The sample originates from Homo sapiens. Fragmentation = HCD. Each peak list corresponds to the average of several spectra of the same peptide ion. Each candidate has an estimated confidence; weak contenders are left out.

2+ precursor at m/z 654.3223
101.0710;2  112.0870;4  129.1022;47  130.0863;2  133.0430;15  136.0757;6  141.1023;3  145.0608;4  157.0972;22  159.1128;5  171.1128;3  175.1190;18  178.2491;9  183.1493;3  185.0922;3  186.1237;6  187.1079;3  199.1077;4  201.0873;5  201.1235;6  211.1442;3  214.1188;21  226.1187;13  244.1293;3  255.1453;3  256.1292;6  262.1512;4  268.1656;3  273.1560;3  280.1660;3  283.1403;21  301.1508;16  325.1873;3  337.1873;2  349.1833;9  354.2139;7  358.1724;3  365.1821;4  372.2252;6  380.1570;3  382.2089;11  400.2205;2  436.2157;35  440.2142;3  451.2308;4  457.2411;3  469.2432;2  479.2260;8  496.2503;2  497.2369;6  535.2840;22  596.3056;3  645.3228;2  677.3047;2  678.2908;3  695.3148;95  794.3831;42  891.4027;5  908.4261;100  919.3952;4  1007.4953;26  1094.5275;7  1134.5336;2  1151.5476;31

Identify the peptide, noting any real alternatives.
  GVGSVNVC(cam)VSSSR (99%)

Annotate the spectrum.
  112.0870 Imm-R-17
  129.1022 a2
  133.0430 Imm-C(cam)
  145.0608 int(GS)
  157.0972 b2
  159.1128 int(SV-28)
  175.1190 y1
  186.1237 a3
  187.1079 int(SV)
  214.1188 b3
  226.1187 int(VGS-18)
  244.1293 int(VGS)
  262.1512 y2
  273.1560 a4
  283.1403 b4-18
  301.1508 b4
  349.1833 y3
  358.1724 int(GSVN)
  372.2252 a5
  382.2089 b5-18
  400.2205 b5
  436.2157 y4
  496.2503 b6-18
  497.2369 b6-17
  535.2840 y5
  596.3056 b7-17
  645.3228 precursor-18^2
  677.3047 y6-18
  678.2908 y6-17
  695.3148 y6
  794.3831 y7
  891.4027 y8-17
  908.4261 y8
  1007.4953 y9
  1094.5275 y10
  1151.5476 y11

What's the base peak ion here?
What appears at m/z 908.4261 is y8, namely the last 8 residues (NVCVSSSR), charge 1+.

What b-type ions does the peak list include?
b2, b3, b4 and b5.

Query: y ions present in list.
y1, y2, y3, y4, y5, y6, y7, y8, y9, y10 and y11.